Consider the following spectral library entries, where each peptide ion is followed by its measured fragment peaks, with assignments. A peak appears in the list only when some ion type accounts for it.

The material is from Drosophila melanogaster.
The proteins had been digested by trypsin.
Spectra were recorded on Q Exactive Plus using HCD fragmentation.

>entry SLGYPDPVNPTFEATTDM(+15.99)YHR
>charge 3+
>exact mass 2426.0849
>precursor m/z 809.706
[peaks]
169.134 <581> [PV-CO internal]
173.129 <5706> [a2]
175.119 <1114> [y1]
185.092 <670> [PD-CO internal]
197.129 <642> [PV internal]
201.124 <5350> [b2]
213.087 <1903> [PD internal]
258.145 <8288> [b3]
302.135 <1642> [EAT internal]
310.140 <678> [PDP internal]
311.172 <2173> [PVN internal]
393.214 <5095> [a4]
409.209 <1385> [PDPV internal]
421.208 <1363> [b4]
523.252 <2366> [PDPVN internal]
622.277 <808> [y4]
742.827 <1213> [y12^2]
799.847 <1559> [y13^2]
838.352 <830> [y6]
865.911 <965> [y15-CH4SO^2]
897.910 <7353> [y15^2]
939.398 <1186> [y7]
955.421 <659> [y16^2]
971.951 <2210> [y17-CH4SO^2]
994.943 <790> [y17-H2O^2]
995.442 <1232> [y17-NH3^2]
1003.950 <9999> [y17^2]
1010.436 <1317> [y8]
1113.992 <664> [y19^2]
1139.480 <1318> [y9]
1286.538 <746> [y10]
1420.650 <1090> [y12-CH4SO]
1484.648 <4226> [y12]
1598.693 <1489> [y13]
ID confidence: confident

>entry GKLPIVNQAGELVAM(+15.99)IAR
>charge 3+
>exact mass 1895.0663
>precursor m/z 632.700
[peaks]
175.119 <2372> [y1]
186.124 <2507> [b2]
281.198 <1210> [b3-H2O]
284.196 <1510> [LVA internal]
299.208 <1551> [b3]
506.276 <2359> [y4]
513.315 <3430> [y5-CH4SO]
577.314 <9999> [y5]
608.414 <1406> [b6]
612.384 <2927> [y6-CH4SO]
676.382 <6879> [y6]
685.370 <1308> [y13-H2O^2]
725.468 <1460> [y7-CH4SO]
789.467 <2820> [y7]
911.535 <1481> [y9-CH4SO]
975.530 <3711> [y9]
1046.562 <1216> [y10]
1107.616 <3335> [b11]
1220.704 <1432> [b12]
ID confidence: confident

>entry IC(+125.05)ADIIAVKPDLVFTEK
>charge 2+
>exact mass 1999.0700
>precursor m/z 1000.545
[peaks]
143.118 <972> [AV-CO internal]
147.113 <1665> [y1]
171.113 <1884> [AV internal]
258.145 <1121> [y2-H2O]
276.156 <1219> [y2]
284.197 <644> [IAV internal]
300.155 <710> [ADI internal]
314.154 <1373> [a2]
342.149 <2881> [b2]
377.203 <2526> [y3]
413.186 <813> [b3]
413.240 <1174> [ADII internal]
415.129 <3341> [C(+125.05)AD internal]
500.218 <1037> [a4]
524.272 <2948> [y4]
528.213 <9632> [b4]
613.302 <2874> [a5]
623.341 <732> [y5]
641.297 <6653> [b5]
680.398 <1774> [y12^2]
726.383 <664> [a6]
736.425 <1657> [y6]
736.941 <2098> [y13^2]
754.382 <2117> [b6]
794.457 <706> [y14^2]
825.419 <2366> [b7]
829.974 <1736> [y15^2]
854.458 <702> [b15-NH3^2]
924.485 <1923> [b8]
930.497 <869> [y8-H2O]
944.002 <1356> [y16^2]
948.505 <9494> [y8]
1076.599 <8460> [y9]
1175.669 <5414> [y10]
1246.706 <9999> [y11]
1264.664 <919> [b11]
1359.792 <6439> [y12]
1472.876 <779> [y13]
1658.947 <935> [y15]
ID confidence: confident

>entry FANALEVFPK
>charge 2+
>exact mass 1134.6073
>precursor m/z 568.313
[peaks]
84.081 <227> [imm. K-NH3]
86.097 <3632> [imm. L/I]
87.056 <912> [imm. N]
120.081 <9999> [imm. F]
129.103 <436> [y1-H2O]
147.113 <583> [y1]
158.093 <580> [AN-CO internal]
185.128 <409> [AL internal]
186.087 <876> [AN internal]
191.118 <5302> [a2]
215.139 <193> [LE-CO internal]
219.113 <3349> [b2]
226.155 <323> [y2-H2O]
243.134 <325> [LE internal]
244.166 <2856> [y2]
257.125 <272> [ANA internal]
299.172 <289> [NAL internal]
314.171 <281> [ALE internal]
333.156 <1490> [b3]
342.202 <216> [LEV internal]
376.199 <244> [a4]
391.234 <1484> [y3]
404.193 <539> [b4]
428.214 <362> [NALE internal]
490.303 <734> [y4]
619.345 <1407> [y5]
728.364 <206> [b7-NH3]
732.429 <2077> [y6]
803.467 <1503> [y7]
900.485 <491> [y8-NH3]
917.509 <3227> [y8]
988.546 <976> [y9]
ID confidence: confident

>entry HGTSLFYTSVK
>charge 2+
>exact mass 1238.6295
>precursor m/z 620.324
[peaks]
86.097 <5846> [imm. L/I]
110.072 <9999> [imm. H]
120.081 <1395> [imm. F]
129.103 <3996> [y1-H2O]
130.087 <1941> [y1-NH3]
136.076 <2833> [imm. Y]
147.113 <4268> [y1]
159.113 <813> [SV-CO internal]
173.129 <2268> [SL-CO internal]
187.108 <885> [SV internal]
195.088 <5706> [b2]
201.124 <1172> [SL internal]
246.182 <1267> [y2]
296.136 <750> [b3]
333.214 <923> [y3]
403.696 <729> [b7^2]
434.261 <913> [y4]
597.330 <707> [y5]
611.318 <6878> [precursor-H2O^2]
643.320 <1403> [b6]
806.385 <711> [b7]
976.451 <1137> [b9-H2O]
994.459 <825> [b9]
1045.560 <1799> [y9]
1102.579 <3816> [y10]
ID confidence: confident

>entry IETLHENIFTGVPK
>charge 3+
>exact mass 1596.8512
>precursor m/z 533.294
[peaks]
120.081 <6713> [imm. F]
129.102 <3520> [y1-H2O]
130.087 <745> [y1-NH3]
147.113 <2035> [y1]
169.134 <820> [VP-CO internal]
197.129 <981> [VP internal]
215.139 <4414> [a2]
226.155 <1716> [y2-H2O]
243.134 <2627> [b2]
244.166 <9999> [y2]
352.199 <839> [TLH internal]
400.256 <773> [y4]
501.304 <1938> [y5]
571.304 <3147> [y10^2]
648.372 <2037> [y6]
678.370 <3191> [y12^2]
733.886 <1767> [y13-H2O^2]
742.891 <2846> [y13^2]
837.411 <1792> [b7]
875.501 <773> [y8]
950.495 <898> [b8]
1004.539 <1050> [y9]
ID confidence: confident